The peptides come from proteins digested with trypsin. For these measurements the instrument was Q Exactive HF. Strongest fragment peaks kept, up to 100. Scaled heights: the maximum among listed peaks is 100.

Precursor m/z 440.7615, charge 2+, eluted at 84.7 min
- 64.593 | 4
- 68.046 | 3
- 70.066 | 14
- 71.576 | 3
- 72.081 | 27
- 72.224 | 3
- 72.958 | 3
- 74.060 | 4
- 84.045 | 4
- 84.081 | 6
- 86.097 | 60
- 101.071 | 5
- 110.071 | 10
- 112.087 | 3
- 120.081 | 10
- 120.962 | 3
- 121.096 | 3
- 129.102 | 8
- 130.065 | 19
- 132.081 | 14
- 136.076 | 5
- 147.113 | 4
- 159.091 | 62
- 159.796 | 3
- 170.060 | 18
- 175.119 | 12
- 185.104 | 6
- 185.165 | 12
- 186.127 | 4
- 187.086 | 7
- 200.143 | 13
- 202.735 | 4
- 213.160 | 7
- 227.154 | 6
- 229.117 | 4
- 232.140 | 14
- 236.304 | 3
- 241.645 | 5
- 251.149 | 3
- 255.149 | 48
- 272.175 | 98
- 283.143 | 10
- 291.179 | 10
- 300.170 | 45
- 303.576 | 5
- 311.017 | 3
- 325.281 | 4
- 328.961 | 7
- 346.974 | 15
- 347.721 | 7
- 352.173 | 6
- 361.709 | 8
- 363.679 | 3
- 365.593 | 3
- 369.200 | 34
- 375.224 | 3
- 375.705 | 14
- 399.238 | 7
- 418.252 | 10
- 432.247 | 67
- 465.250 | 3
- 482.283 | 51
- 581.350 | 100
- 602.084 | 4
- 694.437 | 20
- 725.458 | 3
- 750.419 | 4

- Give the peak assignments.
  175.119 (y1+ +R) | 232.140 (y2+ +G) | 369.200 (y3+ +H) | 482.283 (y4+ +I) | 241.645 (y4++) | 581.350 (y5+ +V) | 291.179 (y5++) | 694.437 (y6+ +L) | 347.721 (y6++) | 300.170 (b2+ +WL) | 399.238 (b3+ +V) | 352.173 (y3-NH3+) | 272.175 (a2+) | 432.247 (parent-NH3++) | 185.165 (internal LV-CO) | 213.160 (internal LV) | 251.149 (internal IH) | 72.081 (immonium V) | 86.097 (immonium L/I) | 110.071 (immonium H) | 112.087 (immonium R-NH3) | 159.091 (immonium W)

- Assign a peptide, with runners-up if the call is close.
  - WLVIHGR (prob. 99%)

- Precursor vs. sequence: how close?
  The mass error is +0.6 ppm, as the calculated m/z is 440.7612.